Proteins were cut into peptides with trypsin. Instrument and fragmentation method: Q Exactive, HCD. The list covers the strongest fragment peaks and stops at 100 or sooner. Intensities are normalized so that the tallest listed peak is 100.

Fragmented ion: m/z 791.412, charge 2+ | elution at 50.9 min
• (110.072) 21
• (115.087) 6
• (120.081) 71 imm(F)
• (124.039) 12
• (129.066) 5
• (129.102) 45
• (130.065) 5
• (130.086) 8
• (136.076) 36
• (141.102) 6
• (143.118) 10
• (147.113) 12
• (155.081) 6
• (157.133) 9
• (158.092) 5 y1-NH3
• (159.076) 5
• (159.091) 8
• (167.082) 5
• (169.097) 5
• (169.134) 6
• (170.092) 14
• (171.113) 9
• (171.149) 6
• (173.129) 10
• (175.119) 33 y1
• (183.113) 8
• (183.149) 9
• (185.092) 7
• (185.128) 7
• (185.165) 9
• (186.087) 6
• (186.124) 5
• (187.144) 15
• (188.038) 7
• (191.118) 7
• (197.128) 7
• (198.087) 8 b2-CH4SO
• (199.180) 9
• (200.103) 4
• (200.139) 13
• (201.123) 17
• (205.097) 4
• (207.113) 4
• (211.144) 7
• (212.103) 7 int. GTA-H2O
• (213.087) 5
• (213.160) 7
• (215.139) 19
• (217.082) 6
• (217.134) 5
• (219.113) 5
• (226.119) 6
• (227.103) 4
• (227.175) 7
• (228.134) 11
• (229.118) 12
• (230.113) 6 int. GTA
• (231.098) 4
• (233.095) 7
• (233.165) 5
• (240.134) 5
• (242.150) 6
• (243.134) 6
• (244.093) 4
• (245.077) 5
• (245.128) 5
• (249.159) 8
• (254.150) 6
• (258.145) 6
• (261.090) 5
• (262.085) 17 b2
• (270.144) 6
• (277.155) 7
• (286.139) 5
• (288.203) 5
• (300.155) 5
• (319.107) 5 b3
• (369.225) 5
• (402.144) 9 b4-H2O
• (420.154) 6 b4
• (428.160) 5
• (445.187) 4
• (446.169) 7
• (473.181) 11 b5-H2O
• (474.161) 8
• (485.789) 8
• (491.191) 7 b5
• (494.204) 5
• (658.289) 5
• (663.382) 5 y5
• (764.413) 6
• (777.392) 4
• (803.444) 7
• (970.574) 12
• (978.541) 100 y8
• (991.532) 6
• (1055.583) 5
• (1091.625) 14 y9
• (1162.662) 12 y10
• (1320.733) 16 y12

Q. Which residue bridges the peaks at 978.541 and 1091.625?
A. The observed gap, 113.084, agrees with the residue mass of leucine or isoleucine (L/I), 113.084.

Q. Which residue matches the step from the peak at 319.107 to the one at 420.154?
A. The distance between the peaks is 101.047, which fits the residue mass of threonine (T), 101.048.

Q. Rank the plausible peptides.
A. (cam)-GM(ox)GTAIPFAFEIVR (high)

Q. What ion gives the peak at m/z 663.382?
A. That peak, m/z 663.382, is y5: the last 5 residues (FEIVR), charge 1+.